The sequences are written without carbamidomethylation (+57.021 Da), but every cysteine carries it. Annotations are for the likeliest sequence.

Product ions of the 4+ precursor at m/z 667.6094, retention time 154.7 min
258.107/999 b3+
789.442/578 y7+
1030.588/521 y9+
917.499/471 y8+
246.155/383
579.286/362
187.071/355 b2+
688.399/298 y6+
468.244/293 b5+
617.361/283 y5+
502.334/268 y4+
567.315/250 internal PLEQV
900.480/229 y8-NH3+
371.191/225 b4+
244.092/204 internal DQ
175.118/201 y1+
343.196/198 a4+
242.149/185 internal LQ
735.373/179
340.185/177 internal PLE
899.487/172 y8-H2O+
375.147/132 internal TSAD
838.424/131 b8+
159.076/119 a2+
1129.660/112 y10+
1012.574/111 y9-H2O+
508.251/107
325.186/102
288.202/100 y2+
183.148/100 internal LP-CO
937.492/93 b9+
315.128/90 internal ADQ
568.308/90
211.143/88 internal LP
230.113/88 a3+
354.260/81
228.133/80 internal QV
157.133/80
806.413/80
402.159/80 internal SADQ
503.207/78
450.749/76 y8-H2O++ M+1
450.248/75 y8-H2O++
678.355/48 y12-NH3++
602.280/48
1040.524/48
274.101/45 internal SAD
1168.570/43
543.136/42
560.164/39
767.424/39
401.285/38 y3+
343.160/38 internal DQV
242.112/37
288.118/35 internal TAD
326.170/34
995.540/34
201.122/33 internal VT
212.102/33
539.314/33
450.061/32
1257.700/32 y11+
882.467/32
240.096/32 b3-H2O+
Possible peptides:
1. ADALPLEQVVTSADQVLQTADTLLR (confident, 99%)
Mods: none
Calculated monoisotopic mass: 2666.4127 Da
Mass error: -1.6 ppm
Cleavages seen: 17 of 24
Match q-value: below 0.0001
Source protein: Paraquat-inducible protein, putative (SPO1249, Q5LU11)
Residues the ladder does not order: A1-D2, L6-Q8, V10-D14

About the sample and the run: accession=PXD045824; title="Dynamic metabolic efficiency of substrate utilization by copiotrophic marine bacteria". Organisms in this study: Alteromonas macleodii and Ruegeria pomeroyi DSS-3. Recorded for this sample: strain: DSS-3; material: cells; medium: glucose + acetate. Enzymatic digestion was performed using trypsin. Source instrument: Orbitrap Fusion.